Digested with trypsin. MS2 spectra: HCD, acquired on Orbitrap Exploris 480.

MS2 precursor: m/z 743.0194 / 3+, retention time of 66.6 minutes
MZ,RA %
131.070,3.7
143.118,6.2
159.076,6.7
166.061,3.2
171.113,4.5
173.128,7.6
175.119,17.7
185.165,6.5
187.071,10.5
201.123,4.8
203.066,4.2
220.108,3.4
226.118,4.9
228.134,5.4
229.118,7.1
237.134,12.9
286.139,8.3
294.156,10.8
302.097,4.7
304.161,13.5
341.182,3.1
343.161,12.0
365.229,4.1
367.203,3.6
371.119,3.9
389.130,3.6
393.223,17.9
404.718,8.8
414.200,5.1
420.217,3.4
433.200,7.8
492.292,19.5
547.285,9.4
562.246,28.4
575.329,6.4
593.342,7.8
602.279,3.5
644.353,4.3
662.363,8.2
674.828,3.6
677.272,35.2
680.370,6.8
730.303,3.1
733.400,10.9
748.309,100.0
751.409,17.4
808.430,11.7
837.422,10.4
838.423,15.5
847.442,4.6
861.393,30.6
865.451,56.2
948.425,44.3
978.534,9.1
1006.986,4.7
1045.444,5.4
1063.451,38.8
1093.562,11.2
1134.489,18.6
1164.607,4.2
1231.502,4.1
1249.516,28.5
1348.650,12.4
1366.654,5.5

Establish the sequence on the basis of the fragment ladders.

The neutral mass of the precursor (m/z 743.0194, 3+) is 2226.036 Da.

Start at 19.018 (water plus a proton) and follow the y series from the C-terminus:
y1 175.119: +156.101 = R
y2 304.161: +129.042 = E
y3 433.200: +129.039 = E
y4 562.246: +129.046 = E
y5 677.272: +115.026 = D
y6 748.309: +71.037 = A
y7 861.393: +113.084 = L/I
y8 948.425: +87.032 = S
y9 1063.451: +115.026 = D
y10 1134.489: +71.038 = A
y11 1249.516: +115.027 = D
End of the y ladder to MH+: 977.53 = a gap that this step does not resolve

b ions read from the N-terminal end; the starting point is a proton (1.007):
b2 237.134: +236.127 = maybe H + V; order not shown
b3 294.156: +57.022 = G
b4 393.223: +99.067 = V
b5 492.292: +99.069 = V
b6 593.342: +101.050 = T
b7 680.370: +87.028 = S
b8 751.409: +71.039 = A
b9 808.430: +57.021 = G
b10 865.451: +57.021 = G
b11 978.534: +113.083 = L/I
b12 1093.562: +115.028 = D
b13 1164.607: +71.045 = A
b15 1366.654: +202.047 = maybe D + S; order not shown

Combined: <gap 236.127>GVVTSAGGLDADSLADEEER. These steps give only the mass of each gap. L = Leu or Ile.

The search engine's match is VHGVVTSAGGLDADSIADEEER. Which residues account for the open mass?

The gap of 236.127 is VH, calculated 236.127.
The peptide's calculated mass is 2226.040 Da.

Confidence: 99%
Matched peaks:
m/z 748.309: y_6
m/z 865.451: b_10
m/z 948.425: y_8
m/z 1063.451: y_9
m/z 677.272: y_5
m/z 861.393: y_7
m/z 1249.516: y_11
m/z 562.246: y_4
m/z 492.292: b_5
m/z 1134.489: y_10
m/z 393.223: b_4
m/z 175.119: y_1
m/z 751.409: b_8
m/z 304.161: y_2
m/z 237.134: b_2
m/z 1348.650: b_15-18
m/z 343.161: internal GGLD
m/z 808.430: b_9
m/z 1093.562: b_12
m/z 733.400: b_8-18
m/z 294.156: b_3
m/z 187.071: internal DA
m/z 547.285: b_12(2+)
m/z 978.534: b_11
m/z 404.718: b_9(2+)
m/z 286.139: internal GLD
m/z 662.363: b_7-18
m/z 593.342: b_6
m/z 433.200: y_3
m/z 173.128: internal VT-28
m/z 229.118: internal LD
m/z 680.370: b_7
m/z 159.076: internal SA
m/z 575.329: b_6-18
m/z 143.118: internal GL-28
m/z 1366.654: b_15
m/z 1045.444: y_9-18
m/z 228.134: internal GGL
m/z 201.123: internal VT
m/z 302.097: internal DAD
m/z 847.442: b_10-18
m/z 171.113: internal GL
m/z 1164.607: b_13
m/z 203.066: internal DS
m/z 1231.502: y_11-18
m/z 365.229: a_4
m/z 367.203: b_8-18(2+)
m/z 674.828: b_15-18(2+)
m/z 389.130: internal DADS
m/z 730.303: y_6-18